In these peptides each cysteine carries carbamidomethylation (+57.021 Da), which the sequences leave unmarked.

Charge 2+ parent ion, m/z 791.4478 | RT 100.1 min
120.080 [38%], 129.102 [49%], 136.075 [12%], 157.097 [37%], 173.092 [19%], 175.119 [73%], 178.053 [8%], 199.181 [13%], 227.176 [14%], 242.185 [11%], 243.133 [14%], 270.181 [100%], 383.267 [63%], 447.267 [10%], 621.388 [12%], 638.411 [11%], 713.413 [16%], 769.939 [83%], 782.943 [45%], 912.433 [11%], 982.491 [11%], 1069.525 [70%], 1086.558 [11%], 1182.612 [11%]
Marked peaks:
270.181,b2
175.119,y1
1069.525,y9-NH3
383.267,b3
129.102,a1
782.943,p-NH3 2+
157.097,b1
713.413,y12 2+
227.176,int. IL
199.181,int. IL-CO
621.388,y5-NH3
242.185,a2
1182.612,y10-NH3
1086.558,y9
638.411,y5
982.491,y8-NH3
Potential peptides: {"(carb)-LILISSNCPPLRR": "90%"}
Molecular formula: C68H120N22O19S | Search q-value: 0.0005 | Residues whose order the peaks leave open: S5-C8, P9-R12

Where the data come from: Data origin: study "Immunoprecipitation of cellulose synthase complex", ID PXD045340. Taxonomy: Arabidopsis thaliana. Sample details: material: seedlings; genotype: expressing LTi6b-GFP; treatment: control bait LTi6b-GFP; time: 10 days old; extract: GFP-Trap immunoprecipitation, on-bead trypsin digest. Digested with trypsin. Fragmentation by HCD; spectra measured on Q Exactive.